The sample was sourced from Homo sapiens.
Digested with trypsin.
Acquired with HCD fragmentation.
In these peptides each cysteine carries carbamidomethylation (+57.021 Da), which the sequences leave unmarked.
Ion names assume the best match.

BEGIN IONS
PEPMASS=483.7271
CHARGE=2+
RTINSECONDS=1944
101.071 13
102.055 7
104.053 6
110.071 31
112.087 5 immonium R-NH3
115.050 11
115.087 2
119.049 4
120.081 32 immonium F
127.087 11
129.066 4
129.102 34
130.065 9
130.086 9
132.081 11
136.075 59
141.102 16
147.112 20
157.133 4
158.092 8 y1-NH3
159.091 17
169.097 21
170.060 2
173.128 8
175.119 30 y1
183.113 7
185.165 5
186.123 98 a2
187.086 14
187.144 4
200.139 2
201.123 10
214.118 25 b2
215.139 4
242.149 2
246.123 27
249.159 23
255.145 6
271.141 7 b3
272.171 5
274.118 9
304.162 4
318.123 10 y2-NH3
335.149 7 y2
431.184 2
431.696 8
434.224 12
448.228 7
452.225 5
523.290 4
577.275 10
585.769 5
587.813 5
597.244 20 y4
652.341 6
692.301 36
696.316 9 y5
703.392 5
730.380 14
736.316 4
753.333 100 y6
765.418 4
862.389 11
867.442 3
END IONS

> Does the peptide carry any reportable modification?
No modification to report.

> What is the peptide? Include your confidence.
NVGVDFCR - 98%

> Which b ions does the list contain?
b2 and b3.

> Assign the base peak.
The annotation at m/z 753.333 is y6, which stands for the last 6 residues (GVDFCR), charge 1+.

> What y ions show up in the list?
y1, y2, y4, y5 and y6.

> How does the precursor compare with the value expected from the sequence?
Referenced to the computed m/z of 483.7267, the error is +0.8 ppm.